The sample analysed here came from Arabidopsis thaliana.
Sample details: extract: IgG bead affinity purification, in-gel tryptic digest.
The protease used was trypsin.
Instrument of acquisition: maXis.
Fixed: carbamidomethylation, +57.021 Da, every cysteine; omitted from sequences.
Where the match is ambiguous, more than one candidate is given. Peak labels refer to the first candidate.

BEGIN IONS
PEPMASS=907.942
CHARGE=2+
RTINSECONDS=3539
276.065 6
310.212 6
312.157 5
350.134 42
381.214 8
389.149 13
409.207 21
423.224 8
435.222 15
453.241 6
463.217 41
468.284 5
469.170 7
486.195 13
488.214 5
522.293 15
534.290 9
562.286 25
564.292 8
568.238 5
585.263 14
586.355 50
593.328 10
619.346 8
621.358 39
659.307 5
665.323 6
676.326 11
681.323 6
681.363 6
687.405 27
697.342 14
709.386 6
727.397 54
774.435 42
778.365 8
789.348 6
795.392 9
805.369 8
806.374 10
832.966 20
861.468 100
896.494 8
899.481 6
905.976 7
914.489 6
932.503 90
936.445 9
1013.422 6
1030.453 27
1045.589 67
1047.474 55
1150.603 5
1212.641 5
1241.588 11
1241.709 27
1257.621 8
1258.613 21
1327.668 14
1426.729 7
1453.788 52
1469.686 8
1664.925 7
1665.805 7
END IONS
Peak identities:
  276.07 b2
  389.15 b3
  488.21 b4
  1212.64 y11
  1327.67 y12
  1426.73 y13
ID: DCLVDGDVSSLWHIAK
Reliability: fairly high
PTMs: only the fixed ones
Elemental formula: C79H123N21O26S
Calculated mass: 1813.8669 Da
Explained intensity: 4%
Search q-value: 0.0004
Observed mass: 1813.869 Da
Order not shown by the fragments: D1-C2, G6-K16